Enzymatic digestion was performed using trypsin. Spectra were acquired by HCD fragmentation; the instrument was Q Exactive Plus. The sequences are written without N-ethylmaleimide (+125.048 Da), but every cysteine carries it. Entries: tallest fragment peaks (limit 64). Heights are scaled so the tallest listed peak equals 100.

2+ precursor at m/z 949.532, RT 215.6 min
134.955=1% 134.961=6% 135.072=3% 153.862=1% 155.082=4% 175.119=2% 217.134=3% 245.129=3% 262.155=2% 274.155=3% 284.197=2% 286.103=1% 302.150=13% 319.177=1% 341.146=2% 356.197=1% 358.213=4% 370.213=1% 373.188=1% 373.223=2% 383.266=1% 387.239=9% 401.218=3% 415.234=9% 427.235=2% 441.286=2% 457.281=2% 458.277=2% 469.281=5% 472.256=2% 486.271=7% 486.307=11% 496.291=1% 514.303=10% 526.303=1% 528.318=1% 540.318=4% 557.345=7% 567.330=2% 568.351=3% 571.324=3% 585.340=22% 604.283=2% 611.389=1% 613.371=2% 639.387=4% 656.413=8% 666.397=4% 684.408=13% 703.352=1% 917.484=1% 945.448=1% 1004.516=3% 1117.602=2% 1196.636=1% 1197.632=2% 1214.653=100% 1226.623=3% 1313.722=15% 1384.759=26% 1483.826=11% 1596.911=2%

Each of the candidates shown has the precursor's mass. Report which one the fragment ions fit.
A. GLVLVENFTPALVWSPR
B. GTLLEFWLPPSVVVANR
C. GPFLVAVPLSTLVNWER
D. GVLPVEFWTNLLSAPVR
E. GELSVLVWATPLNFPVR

C - GPFLVAVPLSTLVNWER. The b and y ions that match come to 2 for A, 2 for B, 17 for C, 1 for D and 1 for E.

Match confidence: 0.99
Peak labels: 155.082 (b2); 175.119 (y1); 217.134 (internal PF-28); 245.129 (internal PF); 274.155 (a3); 284.197 (internal LVA); 302.150 (b3); 358.213 (internal PFL); 383.266 (internal LVAV); 387.239 (a4); 415.234 (b4); 457.281 (internal PFLV); 486.307 (a5); 496.291 (b5-18); 514.303 (b5); 528.318 (internal PFLVA); 557.345 (a6); 567.330 (b6-18); 585.340 (b6); 604.283 (y4); 656.413 (a7); 666.397 (b7-18); 684.408 (b7); 703.352 (y5); 917.484 (y7); 1004.516 (y8); 1117.602 (y9); 1196.636 (y10-18); 1197.632 (y10-17); 1214.653 (y10); 1313.722 (y11); 1384.759 (y12); 1483.826 (y13); 1596.911 (y14)